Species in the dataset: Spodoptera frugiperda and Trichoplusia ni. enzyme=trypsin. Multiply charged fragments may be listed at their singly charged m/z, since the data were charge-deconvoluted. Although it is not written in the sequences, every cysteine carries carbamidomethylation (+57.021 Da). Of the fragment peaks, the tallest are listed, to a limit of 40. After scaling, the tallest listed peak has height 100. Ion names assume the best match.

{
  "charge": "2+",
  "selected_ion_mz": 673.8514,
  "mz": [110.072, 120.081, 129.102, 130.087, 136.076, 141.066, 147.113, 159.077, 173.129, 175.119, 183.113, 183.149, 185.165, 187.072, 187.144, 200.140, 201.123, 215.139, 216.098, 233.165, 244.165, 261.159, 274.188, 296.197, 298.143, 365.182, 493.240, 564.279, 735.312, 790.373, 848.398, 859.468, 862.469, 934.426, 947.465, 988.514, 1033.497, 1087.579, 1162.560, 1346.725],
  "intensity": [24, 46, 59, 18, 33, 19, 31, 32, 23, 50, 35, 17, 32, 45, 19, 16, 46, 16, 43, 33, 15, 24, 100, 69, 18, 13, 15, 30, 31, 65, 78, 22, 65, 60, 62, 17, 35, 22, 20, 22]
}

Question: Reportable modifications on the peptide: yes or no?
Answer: Yes, the following: dioxidation on W11.

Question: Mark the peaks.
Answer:
y1	147.113
y2	365.182
y3	493.240
y4	564.279
y6	790.373
y8	934.426
y9	1033.497
b2	201.123
y1-H2O	129.102
y1-NH3	130.087
b2-H2O	183.113
b3-H2O	296.197
a2	173.129

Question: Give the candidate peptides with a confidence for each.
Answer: VTIVGSPEAQW(diox)K, probable, 90%

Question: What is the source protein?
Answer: Insulin-like growth factor 2 mRNA-binding protein 1 isoform X1 (LOC118270986, A0A9R0E6X9, Spodoptera frugiperda), residues 434 to 445; number of other genes with the same peptide: 1.